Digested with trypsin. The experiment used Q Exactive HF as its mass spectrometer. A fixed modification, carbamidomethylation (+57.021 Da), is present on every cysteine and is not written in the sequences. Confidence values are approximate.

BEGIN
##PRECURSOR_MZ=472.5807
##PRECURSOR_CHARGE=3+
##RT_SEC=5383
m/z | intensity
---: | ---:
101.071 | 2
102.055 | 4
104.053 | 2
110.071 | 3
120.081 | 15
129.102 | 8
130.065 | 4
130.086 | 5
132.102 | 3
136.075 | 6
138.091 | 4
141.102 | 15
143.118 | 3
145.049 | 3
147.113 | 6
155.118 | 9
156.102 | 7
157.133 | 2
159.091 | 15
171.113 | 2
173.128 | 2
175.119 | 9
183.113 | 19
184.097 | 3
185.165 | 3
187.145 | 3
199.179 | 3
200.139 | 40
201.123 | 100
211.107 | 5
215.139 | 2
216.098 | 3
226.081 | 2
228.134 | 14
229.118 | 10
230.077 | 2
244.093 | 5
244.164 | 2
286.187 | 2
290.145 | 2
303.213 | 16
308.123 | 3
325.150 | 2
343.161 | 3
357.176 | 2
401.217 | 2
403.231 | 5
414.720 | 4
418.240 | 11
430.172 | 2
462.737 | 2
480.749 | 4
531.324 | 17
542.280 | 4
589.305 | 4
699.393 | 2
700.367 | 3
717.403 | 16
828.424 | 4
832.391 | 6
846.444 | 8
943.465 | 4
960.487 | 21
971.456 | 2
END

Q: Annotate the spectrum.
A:
* 147.113 = y1
* 303.213 = y2
* 418.240 = y3
* 531.324 = y4
* 717.403 = y5
* 846.444 = y6
* 960.487 = y7
* 480.749 = y7++
* 229.118 = b2
* 343.161 = b3
* 129.102 = y1-H2O
* 130.086 = y1-NH3
* 286.187 = y2-NH3
* 401.217 = y3-NH3
* 699.393 = y5-H2O
* 414.720 = y6-H2O++
* 943.465 = y7-NH3
* 211.107 = b2-H2O
* 325.150 = b3-H2O
* 201.123 = a2
* 200.139 = int LN-CO
* 216.098 = int NE-CO
* 226.081 = int NE-H2O
* 228.134 = int LN
* 244.093 = int NE
* 357.176 = int INE
* 430.172 = int NEW
* 102.055 = imm(E)
* 159.091 = imm(W)

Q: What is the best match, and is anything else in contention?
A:
1. DLNINEWIDRK (0.99)

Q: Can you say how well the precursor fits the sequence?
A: Against the calculated m/z of 472.5808, the error is -0.1 ppm.

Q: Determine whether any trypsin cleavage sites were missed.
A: Missed cleavages: 1; C-terminal to R10.

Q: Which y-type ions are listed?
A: y1, y2, y3, y4, y5, y6 and y7.